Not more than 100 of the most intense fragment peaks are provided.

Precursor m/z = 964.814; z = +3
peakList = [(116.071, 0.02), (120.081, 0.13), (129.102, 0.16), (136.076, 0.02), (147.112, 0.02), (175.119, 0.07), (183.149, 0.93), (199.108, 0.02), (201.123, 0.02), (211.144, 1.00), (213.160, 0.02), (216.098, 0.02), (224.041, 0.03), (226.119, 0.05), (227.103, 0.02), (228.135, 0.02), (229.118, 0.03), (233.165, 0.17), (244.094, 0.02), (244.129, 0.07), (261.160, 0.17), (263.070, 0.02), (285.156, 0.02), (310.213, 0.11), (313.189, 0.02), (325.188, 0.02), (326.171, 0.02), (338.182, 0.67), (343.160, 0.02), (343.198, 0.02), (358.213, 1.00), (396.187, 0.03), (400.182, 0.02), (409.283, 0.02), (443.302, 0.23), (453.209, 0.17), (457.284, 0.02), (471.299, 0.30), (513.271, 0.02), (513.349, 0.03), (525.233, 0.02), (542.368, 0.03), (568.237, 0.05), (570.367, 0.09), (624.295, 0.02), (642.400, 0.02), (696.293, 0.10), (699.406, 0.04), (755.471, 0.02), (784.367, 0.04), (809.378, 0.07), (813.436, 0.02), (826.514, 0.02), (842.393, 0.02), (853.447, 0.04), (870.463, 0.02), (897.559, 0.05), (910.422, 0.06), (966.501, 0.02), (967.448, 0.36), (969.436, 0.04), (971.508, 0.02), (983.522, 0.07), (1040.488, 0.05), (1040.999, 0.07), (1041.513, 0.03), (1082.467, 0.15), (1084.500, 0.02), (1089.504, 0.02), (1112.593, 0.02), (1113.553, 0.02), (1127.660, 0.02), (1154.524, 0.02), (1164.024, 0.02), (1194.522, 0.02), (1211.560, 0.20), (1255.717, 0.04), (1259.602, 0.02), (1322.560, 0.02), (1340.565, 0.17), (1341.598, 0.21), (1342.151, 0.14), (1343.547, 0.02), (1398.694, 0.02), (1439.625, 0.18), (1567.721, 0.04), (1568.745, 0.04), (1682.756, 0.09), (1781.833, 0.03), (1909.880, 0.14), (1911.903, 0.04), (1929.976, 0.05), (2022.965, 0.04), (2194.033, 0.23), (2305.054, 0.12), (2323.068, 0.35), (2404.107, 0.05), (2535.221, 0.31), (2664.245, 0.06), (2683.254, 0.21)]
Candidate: PLFIVENGLGAVDKVEEDGTIQDDYR
Estimated confidence: 99%
Mods: none; Molecular formula: C127H198N32O45; Monoisotopic mass: 2891.4189 Da; Explained intensity: 82%; Taxon: Bacillus subtilis; Measured neutral mass: 2891.420 Da; Residues whose order the peaks leave open: P1-L2, G10-A11
Ion assignments: 175.119 is y1 | 338.182 is y2 | 453.209 is y3 | 568.237 is y4 | 696.293 is y5 | 809.378 is y6 | 910.422 is y7 | 967.448 is y8 | 1082.467 is y9 | 1340.565 is y11 | 1439.625 is y12 | 1567.721 is y13 | 784.367 is y13^2 | 1682.756 is y14 | 1781.833 is y15 | 1909.880 is y17 | 2022.965 is y18 | 1040.488 is y19^2 | 2194.033 is y20 | 2323.068 is y21 | 1211.560 is y22^2 | 2535.221 is y23 | 211.144 is b2 | 358.213 is b3 | 471.299 is b4 | 570.367 is b5 | 699.406 is b6 | 870.463 is b8 | 396.187 is y6-H2O^2 | 1322.560 is y11-H2O | 2305.054 is y21-H2O | 2404.107 is y22-H2O | 1259.602 is y23-NH3^2 | 2664.245 is y24-H2O | 853.447 is b8-NH3 | 183.149 is a2 | 443.302 is a4 | 542.368 is a5 | 201.123 is internal-VE-CO | 213.160 is internal-IV | 216.098 is internal-EN-CO | 228.135 is internal-GLG | 229.118 is internal-VE | 233.165 is internal-LF-CO | 244.094 is internal-EN | 244.129 is internal-DK | 261.160 is internal-LF | 285.156 is internal-NGL | 343.160 is internal-VEN | 343.198 is internal-VDK | 400.182 is internal-VENG | 120.081 is Imm-F | 136.076 is Imm-Y | 1040.999 is y19^2 M+1

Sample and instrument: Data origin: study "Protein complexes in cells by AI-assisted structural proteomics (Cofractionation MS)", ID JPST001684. The sample was taken from Bacillus subtilis subsp. subtilis str. 168. Conditions of this sample: strain: 168. Cleavage enzyme: trypsin. Mass spectrometer: Q Exactive.